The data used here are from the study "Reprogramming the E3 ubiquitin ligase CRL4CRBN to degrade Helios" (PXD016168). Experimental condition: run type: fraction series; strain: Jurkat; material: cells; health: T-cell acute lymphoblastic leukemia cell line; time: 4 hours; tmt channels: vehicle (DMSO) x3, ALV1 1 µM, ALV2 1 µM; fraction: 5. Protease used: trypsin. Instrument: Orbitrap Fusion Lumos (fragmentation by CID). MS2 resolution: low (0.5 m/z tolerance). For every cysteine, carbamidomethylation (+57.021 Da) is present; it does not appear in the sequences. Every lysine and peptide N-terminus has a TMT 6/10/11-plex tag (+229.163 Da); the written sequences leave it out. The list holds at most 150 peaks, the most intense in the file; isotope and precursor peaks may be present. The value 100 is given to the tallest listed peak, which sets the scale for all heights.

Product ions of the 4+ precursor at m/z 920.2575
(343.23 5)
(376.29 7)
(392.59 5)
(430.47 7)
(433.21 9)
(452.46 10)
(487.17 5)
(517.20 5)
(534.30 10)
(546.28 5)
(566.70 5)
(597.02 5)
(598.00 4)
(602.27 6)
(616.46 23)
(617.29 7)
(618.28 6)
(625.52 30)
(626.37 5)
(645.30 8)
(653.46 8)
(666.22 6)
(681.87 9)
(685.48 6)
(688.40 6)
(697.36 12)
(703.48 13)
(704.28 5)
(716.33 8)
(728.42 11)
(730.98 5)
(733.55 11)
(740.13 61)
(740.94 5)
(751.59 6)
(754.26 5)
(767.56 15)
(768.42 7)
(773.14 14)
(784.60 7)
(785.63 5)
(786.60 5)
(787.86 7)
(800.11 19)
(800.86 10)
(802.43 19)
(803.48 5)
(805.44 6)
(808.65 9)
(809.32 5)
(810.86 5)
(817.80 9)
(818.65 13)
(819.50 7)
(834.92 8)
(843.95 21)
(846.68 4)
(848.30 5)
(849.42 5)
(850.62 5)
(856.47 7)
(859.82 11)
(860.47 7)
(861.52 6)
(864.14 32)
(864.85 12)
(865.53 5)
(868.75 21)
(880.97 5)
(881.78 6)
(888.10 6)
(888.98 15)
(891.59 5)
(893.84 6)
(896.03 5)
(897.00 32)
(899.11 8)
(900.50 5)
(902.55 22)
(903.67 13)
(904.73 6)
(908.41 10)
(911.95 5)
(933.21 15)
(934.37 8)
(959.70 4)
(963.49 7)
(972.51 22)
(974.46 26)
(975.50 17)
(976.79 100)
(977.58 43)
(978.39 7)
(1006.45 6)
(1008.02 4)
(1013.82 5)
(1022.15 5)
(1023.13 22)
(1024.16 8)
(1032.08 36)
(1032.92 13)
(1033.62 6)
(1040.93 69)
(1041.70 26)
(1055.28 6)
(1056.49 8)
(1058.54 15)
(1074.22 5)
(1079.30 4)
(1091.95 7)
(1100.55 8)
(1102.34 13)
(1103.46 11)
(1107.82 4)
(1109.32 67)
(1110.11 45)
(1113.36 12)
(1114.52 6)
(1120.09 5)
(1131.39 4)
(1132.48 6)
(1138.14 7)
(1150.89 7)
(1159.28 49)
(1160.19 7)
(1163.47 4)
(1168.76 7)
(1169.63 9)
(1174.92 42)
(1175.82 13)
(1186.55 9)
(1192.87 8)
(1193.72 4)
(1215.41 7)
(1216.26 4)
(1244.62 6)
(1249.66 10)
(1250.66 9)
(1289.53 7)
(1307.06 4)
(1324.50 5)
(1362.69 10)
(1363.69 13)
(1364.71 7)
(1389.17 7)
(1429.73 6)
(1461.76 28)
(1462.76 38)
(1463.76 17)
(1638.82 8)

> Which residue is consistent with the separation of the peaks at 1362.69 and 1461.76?
The observed gap, 99.07, agrees with the residue mass of valine (V), 99.07.

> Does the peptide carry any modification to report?
No, nothing to report.

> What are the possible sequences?
LSSVSVGDQFLVHQSETTEVLCEGIKK [very high, 99%]

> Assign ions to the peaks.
[(343.23, "b1"), (376.29, "y1"), (452.46, "y4^2"), (517.20, "b3"), (616.46, "b4"), (617.29, "b4 isotope"), (653.46, "y7^2"), (703.48, "b5"), (704.28, "b5 isotope"), (733.55, "y2"), (740.13, "y15^3"), (767.56, "y9^2"), (800.11, "b13^2"), (802.43, "b6"), (803.48, "b6 isotope"), (846.68, "y3"), (864.14, "b14^2"), (868.75, "y11^2"), (933.21, "y12^2"), (972.51, "b16^2"), (974.46, "b8"), (975.50, "b8 isotope"), (976.79, "y13^2"), (1040.93, "y14^2"), (1109.32, "y15^2"), (1249.66, "b10"), (1250.66, "b10 isotope"), (1362.69, "b11"), (1461.76, "b12")]

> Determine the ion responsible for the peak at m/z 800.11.
At m/z 800.11: b13^2, corresponding to the first 13 residues (LSSVSVGDQFLVH), charge 2+.

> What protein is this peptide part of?
Protein THEMIS (THEMIS, Q8N1K5), residues 380 to 406.

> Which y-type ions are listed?
y1, y2, y3, y4, y7, y9, y11, y12, y13, y14 and y15.